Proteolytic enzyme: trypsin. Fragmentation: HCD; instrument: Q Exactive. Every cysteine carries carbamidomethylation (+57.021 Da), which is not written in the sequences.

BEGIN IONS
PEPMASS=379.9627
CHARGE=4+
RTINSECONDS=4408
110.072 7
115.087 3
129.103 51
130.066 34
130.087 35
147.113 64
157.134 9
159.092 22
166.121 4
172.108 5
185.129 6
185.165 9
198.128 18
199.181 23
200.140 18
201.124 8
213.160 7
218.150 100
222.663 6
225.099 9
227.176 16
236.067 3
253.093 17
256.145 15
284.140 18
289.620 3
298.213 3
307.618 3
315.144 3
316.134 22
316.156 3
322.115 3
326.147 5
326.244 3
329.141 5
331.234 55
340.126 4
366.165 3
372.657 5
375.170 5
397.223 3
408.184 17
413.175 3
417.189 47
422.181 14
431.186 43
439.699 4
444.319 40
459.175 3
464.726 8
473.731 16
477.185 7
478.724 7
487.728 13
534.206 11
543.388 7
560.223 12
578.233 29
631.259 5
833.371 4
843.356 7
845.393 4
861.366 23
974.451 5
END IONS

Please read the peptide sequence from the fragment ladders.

Precursor (4+) at m/z 379.9627: neutral mass 1515.822 Da.

Reading from the C-terminal end, the y series starts at water plus a proton (19.018):
y1 147.113: +128.095 = K
y2 218.150: +71.037 = A
y3 331.234: +113.084 = L/I
y4 444.319: +113.085 = L/I
y5 543.388: +99.069 = V
Step from the last y ion to MH+: 973.44 = a gap, left open

From the N-terminus, the b series, with one proton (1.007) as its origin:
b2 253.093: +252.086 = possibly D + H
b3 340.126: +87.033 = S
b4 477.185: +137.059 = H
b5 578.233: +101.048 = T
b7 861.366: +283.133 = possibly P + W
b8 974.451: +113.085 = L/I

Partial sequence: (252.086 Da)SHT(283.133 Da)LVLLAK. Leu and Ile weigh the same, so both are written L.

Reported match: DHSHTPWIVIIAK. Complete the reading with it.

252.086 = DH (calculated 252.086)
283.133 = PW (calculated 283.132)
The whole peptide comes to 1515.820 Da, against 1515.822 measured.

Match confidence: 0.99
Explained peaks:
ion	m/z
y1 +K	147.113
y2 +A	218.150
y3 +I	331.234
y3^2+	166.121
y4 +I	444.319
y4^2+	222.663
y5 +V	543.388
b2 +DH	253.093
b3 +S	340.126
b4 +H	477.185
b5 +T	578.233
b5^2+	289.620
b7 +PW	861.366
b7^2+	431.186
b8 +I	974.451
b8^2+	487.728
y1-H2O	129.103
y1-NH3	130.087
y2-H2O	200.140
y2-NH3	201.124
b3-H2O	322.115
b4-H2O	459.175
b5-H2O	560.223
b6-H2O^2+	329.141
b7-H2O	843.356
b7-H2O^2+	422.181
b8-H2O^2+	478.724
a2	225.099
a7	833.371
internal-IA-CO	157.134
internal-IA	185.129
internal-IV-CO	185.165
internal-II-CO	199.181
internal-IV	213.160
internal-II	227.176
internal-PW-CO	256.145
internal-PW	284.140
internal-IIA	298.213
internal-SHT	326.147
internal-IVI	326.244
internal-PWI	397.223
immonium H	110.072
immonium W	159.092